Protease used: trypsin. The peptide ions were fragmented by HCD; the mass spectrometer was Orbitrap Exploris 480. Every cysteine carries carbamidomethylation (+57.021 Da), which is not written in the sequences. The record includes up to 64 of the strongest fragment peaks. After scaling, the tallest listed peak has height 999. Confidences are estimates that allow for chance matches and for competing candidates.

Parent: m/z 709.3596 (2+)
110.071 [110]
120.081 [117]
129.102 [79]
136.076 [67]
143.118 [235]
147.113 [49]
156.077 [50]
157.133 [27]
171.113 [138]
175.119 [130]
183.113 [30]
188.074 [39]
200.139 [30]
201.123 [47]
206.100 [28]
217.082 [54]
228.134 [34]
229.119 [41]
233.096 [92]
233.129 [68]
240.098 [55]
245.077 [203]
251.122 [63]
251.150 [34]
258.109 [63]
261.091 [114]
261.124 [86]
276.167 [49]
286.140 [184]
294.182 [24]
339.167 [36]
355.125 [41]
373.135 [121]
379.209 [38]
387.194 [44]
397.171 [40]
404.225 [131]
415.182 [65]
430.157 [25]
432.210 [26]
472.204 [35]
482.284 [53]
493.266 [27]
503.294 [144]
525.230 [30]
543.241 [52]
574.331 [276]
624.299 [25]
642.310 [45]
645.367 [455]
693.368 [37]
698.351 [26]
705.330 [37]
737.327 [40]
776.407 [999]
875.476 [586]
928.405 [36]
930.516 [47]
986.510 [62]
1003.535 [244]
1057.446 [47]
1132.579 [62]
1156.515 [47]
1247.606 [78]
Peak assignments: 776.407 -> y7, 875.476 -> y8, 645.367 -> y6, 574.331 -> y5, 1003.535 -> y9, 143.118 -> a2, 245.077 -> DE internal, 286.140 -> b3, 503.294 -> y4, 171.113 -> b2, 404.225 -> y3, 175.119 -> y1, 373.135 -> DEQ internal, 1247.606 -> y11, 415.182 -> b4, 258.109 -> EQ internal, 986.510 -> y9-NH3, 1132.579 -> y10, 240.098 -> EQ-H2O internal, 217.082 -> DE-CO internal, 543.241 -> b5, 276.167 -> y2, 201.123 -> LD-CO internal, 642.310 -> b6, 229.119 -> LD internal, 355.125 -> DEQ-H2O internal, 397.171 -> b4-H2O, 472.204 -> DEQV internal, 228.134 -> QV internal, 525.230 -> b5-H2O, 200.139 -> QV-CO internal, 493.266 -> y9-H2O++
Sequence: GLDEQVMAAVQTR, probability 0.99
Modified residues: none
Molecular formula: C58H100N18O21S
Error: +1.1 ppm
Precursor neutral mass: 1416.705 Da
Peptide ends: one end was not made by the enzyme
Stretches of unproven order: G1-L2